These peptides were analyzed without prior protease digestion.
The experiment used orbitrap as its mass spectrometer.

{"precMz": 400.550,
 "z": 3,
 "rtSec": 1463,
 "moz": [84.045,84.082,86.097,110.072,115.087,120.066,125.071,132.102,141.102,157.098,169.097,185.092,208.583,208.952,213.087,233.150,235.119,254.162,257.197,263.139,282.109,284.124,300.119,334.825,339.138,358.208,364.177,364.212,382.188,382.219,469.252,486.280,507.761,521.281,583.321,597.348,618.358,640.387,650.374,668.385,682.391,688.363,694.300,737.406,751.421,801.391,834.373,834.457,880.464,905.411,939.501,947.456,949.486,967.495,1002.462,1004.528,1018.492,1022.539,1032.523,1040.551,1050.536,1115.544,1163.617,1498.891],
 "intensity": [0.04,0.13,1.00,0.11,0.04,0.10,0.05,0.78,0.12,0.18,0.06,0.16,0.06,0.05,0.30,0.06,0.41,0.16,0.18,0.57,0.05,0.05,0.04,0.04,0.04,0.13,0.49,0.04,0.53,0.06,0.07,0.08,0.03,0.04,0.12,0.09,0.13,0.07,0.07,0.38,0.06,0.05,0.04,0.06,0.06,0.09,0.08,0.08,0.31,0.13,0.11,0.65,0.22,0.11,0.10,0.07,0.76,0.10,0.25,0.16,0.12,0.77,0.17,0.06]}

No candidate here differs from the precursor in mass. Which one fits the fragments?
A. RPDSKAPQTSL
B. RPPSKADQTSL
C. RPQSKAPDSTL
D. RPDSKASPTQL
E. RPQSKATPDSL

Candidate C. Tally of matched b and y ions: 3 for A, 3 for B, 9 for C, 2 for D and 6 for E.

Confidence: confident, 99%
What each peak is: 84.05 [imm Q-NH3]; 84.08 [imm K-NH3]; 86.10 [imm L/I]; 132.10 [y1]; 233.15 [y2]; 254.16 [b2]; 282.11 [int PDS-H2O]; 284.12 [int APD]; 300.12 [int PDS]; 364.21 [b3-H2O]; 382.22 [b3]; 469.25 [b4]; 597.35 [b5]; 640.39 [a6]; 650.37 [b6-H2O]; 668.39 [b6]; 880.46 [b8]; 939.50 [a9]; 949.49 [b9-H2O]; 967.50 [b9]; 1050.54 [b10-H2O]